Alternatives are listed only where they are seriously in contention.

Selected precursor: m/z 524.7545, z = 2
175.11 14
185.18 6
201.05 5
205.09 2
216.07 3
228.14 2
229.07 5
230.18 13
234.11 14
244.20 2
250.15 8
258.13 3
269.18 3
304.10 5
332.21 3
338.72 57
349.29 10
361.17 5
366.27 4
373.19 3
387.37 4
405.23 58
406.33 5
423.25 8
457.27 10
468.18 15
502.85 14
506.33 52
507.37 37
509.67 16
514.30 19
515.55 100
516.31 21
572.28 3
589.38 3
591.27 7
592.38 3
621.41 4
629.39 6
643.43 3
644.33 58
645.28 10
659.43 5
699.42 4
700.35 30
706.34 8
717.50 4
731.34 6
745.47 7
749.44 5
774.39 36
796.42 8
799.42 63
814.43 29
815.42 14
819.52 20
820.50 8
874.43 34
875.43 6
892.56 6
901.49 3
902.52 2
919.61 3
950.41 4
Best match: [Carbamidomethyl]-SIDRDTER (possible)
Fragment assignments: precursor-18^2 at 515.55 | y3 at 405.23 | b5 at 644.33 | y5^2 at 338.72 | b7 at 874.43 | y1 at 175.11 | a2 at 230.18 | b5+i at 645.28 | b6 at 745.47 | b7+i at 875.43 | y2 at 304.10 | y3+i at 406.33 | b3 at 373.19 | b2 at 258.13

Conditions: In terms of species, the sample is from Staphylococcus aureus subsp. aureus str. Newman. Experimental condition: strain: Newman; material: cells; medium: chemically defined medium without methionine; treatment: methionine addition after methionine deprivation; dose: 10 mM methionine. The proteins had been digested by trypsin. Low-resolution MS/MS; allow 0.5 m/z on fragment masses.